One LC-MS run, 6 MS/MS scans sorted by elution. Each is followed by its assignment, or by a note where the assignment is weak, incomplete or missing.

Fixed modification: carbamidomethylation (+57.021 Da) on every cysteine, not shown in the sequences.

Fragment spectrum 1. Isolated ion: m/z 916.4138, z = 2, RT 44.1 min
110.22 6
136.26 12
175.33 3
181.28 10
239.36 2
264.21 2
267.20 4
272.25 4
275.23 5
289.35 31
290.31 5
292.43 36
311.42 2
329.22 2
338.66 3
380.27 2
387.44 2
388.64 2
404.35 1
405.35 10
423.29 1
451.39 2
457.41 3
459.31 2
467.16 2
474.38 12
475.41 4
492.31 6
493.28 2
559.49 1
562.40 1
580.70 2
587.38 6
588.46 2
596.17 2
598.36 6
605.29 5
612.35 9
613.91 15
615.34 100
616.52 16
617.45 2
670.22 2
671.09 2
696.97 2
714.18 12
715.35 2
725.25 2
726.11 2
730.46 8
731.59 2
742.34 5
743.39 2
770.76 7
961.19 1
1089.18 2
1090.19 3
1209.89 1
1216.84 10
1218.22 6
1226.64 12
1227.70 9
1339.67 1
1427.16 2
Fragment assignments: imm H (110.22), y1 (175.33), y2-NH3 (272.25), b2-NH3 (275.23), y2 (289.35), b2 (292.43), y3 (404.35), b3 (405.35), b4-H2O (474.38), b4 (492.31), b4 iso1 (493.28), b5-H2O (587.38), y5-NH3 (598.36), y10++ (613.91), y5 (615.34), y5 iso1 (616.52), y12++ (714.18), y6 (730.46), y6 iso1 (731.59), b6 (742.34), b6 iso1 (743.39), y13++ (770.76), b10 (1216.84), y10 (1226.64), y10 iso1 (1227.70)
Assignment: YQLSIHETEDPNDNR as its M+1 isotope
Estimated probability: 0.85
Neutral mass: 1830.813 Da (M+1 peak)

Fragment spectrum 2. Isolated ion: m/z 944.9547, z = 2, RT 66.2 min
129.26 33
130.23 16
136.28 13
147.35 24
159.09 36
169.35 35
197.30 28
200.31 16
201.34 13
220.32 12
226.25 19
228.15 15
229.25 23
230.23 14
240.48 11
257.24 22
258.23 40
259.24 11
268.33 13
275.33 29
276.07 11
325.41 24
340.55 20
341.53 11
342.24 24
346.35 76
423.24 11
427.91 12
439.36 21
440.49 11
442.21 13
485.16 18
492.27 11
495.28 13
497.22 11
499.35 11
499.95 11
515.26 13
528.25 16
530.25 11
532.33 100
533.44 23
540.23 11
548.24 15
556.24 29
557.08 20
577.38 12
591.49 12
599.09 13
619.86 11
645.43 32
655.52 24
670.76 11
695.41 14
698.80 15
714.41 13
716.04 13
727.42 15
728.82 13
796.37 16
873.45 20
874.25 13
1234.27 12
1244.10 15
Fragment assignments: y1-H2O (129.26), y1 (147.35), imm W (159.09), a2 (169.35), b2 (197.30), a3 (240.48), y2-H2O (257.24), y2-NH3 (258.23), b3 (268.33), y2 (275.33), b4 (325.41), y3 (346.35), b5 (439.36), y4 (532.33), y4 iso1 (533.44), b6 (540.23), y5 (645.43), b7 (655.52), y7 (873.45)
Assignment: VPAGNTDCSLPMIWAQK as its M+1 isotope
Estimated probability: 0.45
Close rivals: VPAGN[Deamidated]TDCSLPMIWAQK - 0.30
A deamidated peptide is hard to tell from a heavier isotope of the unmodified one.
Neutral mass: 1887.895 Da (M+1 peak)

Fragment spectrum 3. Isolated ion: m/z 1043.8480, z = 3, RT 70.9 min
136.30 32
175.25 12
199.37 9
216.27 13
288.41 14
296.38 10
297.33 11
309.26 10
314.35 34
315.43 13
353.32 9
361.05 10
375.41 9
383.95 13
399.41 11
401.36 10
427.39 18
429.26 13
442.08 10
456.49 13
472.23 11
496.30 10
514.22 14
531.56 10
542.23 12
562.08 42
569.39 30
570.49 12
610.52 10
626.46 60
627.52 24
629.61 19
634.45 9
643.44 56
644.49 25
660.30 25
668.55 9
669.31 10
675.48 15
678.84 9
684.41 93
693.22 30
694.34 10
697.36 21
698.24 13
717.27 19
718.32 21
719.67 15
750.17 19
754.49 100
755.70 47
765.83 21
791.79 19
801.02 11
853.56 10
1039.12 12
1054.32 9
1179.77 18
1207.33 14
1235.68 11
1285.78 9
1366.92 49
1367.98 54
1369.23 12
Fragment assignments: imm Y (136.30), y1 (175.25), y3 (401.36), y9++ (427.39), b8++ (456.49), y4 (472.23), b10++ (562.08), y5 (569.39), y5 iso1 (570.49), y6 (626.46), y6 iso1 (627.52), b11++ (643.44), b5 (660.30), b12++ (693.22), y7 (697.36), b6 (717.27), y8 (754.49), y15++ (765.83), y9 (853.56), y14 (1366.92)
Assignment: MDHFEGPPPNYVNTYPTDLSVGAGPAILR as its M+1 isotope
Estimated probability: 0.40
Close rivals: MDHFEGPPPNYVN[Deamidated]TYPTDLSVGAGPAILR - 0.20; MDHFEGPPPN[Deamidated]YVNTYPTDLSVGAGPAILR - 0.15
Neutral mass: 3128.522 Da (M+1 peak)

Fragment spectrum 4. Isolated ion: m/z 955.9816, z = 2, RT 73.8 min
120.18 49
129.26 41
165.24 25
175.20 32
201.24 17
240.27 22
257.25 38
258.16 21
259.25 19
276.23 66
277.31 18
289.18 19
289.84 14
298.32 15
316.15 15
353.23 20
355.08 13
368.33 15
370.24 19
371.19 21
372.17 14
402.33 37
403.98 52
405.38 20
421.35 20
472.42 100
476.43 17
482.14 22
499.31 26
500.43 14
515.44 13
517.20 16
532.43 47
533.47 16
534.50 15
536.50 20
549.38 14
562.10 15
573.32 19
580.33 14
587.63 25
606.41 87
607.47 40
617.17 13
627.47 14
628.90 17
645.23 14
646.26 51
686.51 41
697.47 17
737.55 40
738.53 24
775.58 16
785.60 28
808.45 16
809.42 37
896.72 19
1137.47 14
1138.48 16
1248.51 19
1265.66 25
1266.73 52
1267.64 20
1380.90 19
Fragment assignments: y1 (175.20), b2 (276.23), y2 (289.18), y3 (402.33), b4-NH3 (515.44), b4 (532.43), b4 iso1 (533.47), y4 (549.38), y5 (606.41), y5 iso1 (607.47), b5-H2O (627.47), y6 (737.55), y6 iso1 (738.53), y7 (808.45), y11 (1265.66)
Assignment: FQQQLEQLSAMGFLNR as its M+1 isotope
Estimated probability: 0.50
Close rivals: FQQQLEQ[Deamidated]LSAMGFLNR - 0.25
Neutral mass: 1909.949 Da (M+1 peak)

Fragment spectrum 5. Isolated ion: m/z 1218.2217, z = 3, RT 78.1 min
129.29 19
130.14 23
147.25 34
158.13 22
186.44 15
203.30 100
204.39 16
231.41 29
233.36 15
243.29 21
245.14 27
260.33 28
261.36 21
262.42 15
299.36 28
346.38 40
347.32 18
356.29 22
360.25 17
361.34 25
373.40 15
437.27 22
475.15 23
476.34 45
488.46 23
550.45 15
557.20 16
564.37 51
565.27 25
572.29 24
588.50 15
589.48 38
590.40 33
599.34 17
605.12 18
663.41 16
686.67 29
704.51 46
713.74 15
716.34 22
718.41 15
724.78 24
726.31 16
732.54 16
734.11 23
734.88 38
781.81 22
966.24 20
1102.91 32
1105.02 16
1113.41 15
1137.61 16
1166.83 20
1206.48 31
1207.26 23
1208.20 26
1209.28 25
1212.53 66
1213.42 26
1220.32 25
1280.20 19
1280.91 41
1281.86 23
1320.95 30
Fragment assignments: y1-H2O (129.29), y1-NH3 (130.14), y1 (147.25), a2 (203.30), b2 (231.41), y2-NH3 (243.29), y2 (260.33), b3 (346.38), y3 (361.34), b4 (475.15), y4 (476.34), b5-H2O (572.29), y5 (589.48), y6 (704.51), b6 (718.41), y13++ (781.81), b19++ (1102.91), b20++ (1166.83), y10 (1206.48), b22++ (1280.20), y11 (1320.95)
Assignment: MVDEDQDEEEEKDSILGQLQNLQNM[Oxidation]DLDTIK as its M+1 isotope
Estimated probability: 0.70
Close rivals: MVDEDQDEEEEKDSILGQ[Deamidated]LQNLQNM[Oxidation]DLDTIK - 0.05
Neutral mass: 3651.643 Da (M+1 peak)

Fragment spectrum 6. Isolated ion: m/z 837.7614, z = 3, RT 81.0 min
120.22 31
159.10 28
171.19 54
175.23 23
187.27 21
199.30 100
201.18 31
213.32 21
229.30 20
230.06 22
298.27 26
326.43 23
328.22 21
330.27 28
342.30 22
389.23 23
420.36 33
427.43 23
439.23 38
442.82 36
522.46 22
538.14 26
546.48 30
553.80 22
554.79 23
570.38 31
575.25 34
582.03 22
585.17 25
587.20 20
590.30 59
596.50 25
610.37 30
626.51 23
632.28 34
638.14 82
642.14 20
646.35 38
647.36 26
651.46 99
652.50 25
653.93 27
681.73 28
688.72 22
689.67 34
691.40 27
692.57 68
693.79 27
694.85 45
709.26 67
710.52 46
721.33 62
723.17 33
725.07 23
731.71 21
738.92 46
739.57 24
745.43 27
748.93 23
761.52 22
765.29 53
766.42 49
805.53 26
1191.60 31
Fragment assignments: y1 (175.23), y5++ (326.43), y3 (439.23), b10++ (546.48), y9++ (553.80), y10++ (610.37), b12++ (646.35), y5 (651.46), y5 iso1 (652.50), b6-H2O (691.40), b6 (709.26), y12++ (710.52), y13++ (738.92), y6 (765.29)
Assignment: HDLLTEPDLGVTIDLINPDTYR as its M+1 isotope
Estimated probability: 0.40
Close rivals: HDLLTEPDLGVTIDLIN[Deamidated]PDTYR - 0.25
A deamidated peptide is hard to tell from a heavier isotope of the unmodified one.
Neutral mass: 2510.262 Da (M+1 peak)

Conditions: In terms of species, the sample is from Mus musculus. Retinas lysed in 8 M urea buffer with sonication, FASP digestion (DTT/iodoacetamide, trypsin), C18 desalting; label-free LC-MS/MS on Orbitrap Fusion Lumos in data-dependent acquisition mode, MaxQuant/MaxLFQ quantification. Sample conditions: material: retina; genotype: RhoP23H/WT heterozygous; health: retinitis pigmentosa model (autosomal dominant). Proteolysis was carried out with trypsin. MS/MS on Orbitrap Fusion Lumos, fragmentation by HCD. Fragment tolerance: 0.5 m/z.